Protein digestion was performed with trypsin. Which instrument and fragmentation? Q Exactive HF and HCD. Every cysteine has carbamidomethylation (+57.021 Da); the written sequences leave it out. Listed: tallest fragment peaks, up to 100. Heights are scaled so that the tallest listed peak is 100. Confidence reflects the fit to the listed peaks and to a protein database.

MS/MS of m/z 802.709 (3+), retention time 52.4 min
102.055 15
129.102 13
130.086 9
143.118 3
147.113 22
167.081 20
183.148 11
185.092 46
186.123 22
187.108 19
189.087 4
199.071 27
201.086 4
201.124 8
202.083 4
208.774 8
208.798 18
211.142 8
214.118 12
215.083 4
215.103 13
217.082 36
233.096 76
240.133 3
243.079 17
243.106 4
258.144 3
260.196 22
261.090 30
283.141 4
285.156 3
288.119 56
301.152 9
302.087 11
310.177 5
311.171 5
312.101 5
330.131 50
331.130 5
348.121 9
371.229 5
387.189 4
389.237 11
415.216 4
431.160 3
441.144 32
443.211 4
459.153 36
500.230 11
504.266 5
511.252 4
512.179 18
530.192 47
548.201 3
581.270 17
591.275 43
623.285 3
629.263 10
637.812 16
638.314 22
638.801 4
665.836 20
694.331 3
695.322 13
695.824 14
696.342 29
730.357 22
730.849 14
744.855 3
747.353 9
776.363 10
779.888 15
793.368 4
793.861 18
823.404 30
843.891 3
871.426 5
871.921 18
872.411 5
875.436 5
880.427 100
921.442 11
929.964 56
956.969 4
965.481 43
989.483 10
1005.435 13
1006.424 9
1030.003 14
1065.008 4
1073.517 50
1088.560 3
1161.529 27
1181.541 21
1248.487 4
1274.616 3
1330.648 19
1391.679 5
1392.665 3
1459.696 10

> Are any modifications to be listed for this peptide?
Negative.

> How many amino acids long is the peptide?
The peptide is 23 residues long.

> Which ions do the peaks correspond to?
y1 +K = 147.11; y2 +I = 260.20; y3 +E = 389.24; y4 +D = 504.27; y6 +NE = 747.35; y7 +K = 875.44; y8 +N = 989.48; y9 +V = 1088.56; y13 = 1330.65; y13++ = 665.84; y14 +E = 1459.70; y14++ = 730.36; y15++ +V = 779.89; y16++ +S = 823.40; y17++ +N = 880.43; y18++ +V = 929.96; y19++ +A = 965.48; y20++ +E = 1030.00; y21++ +S = 1073.52; b2 +EM = 261.09; b3 +S = 348.12; b5 +EA = 548.20; y1-H2O = 129.10; y1-NH3 = 130.09; y3-H2O = 371.23; y17-H2O++ = 871.43; y17-NH3++ = 871.92; y18-NH3++ = 921.44; y19-NH3++ = 956.97; y21-NH3++ = 1065.01; b2-H2O = 243.08; b4-H2O = 459.15; b5-H2O = 530.19; b6-H2O = 629.26; a1 = 102.06; a2 = 233.10; internal VN-CO = 186.12; internal SV = 187.11; internal SE-CO = 189.09; internal SE-H2O = 199.07; internal EA = 201.09; internal NS = 202.08; internal VN = 214.12; internal SE = 217.08; internal GGGA = 243.11; internal VNS-H2O = 283.14; internal AVN = 285.16; internal SEA = 288.12; internal VNS = 301.15; internal SEAV = 387.19

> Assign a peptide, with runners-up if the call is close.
{"EMSEAVNSVEGGGAVNKNEDEIK": 0.99}
Likely also present: DVDIGVNDHGANSYK (2+, m/z 802.37): b2 = 215.10; y2 = 310.18; b3 = 330.13; b4 = 443.21; y4 = 511.25; y7 = 776.36; y9 = 1005.44; y11 = 1161.53; y12 = 1274.62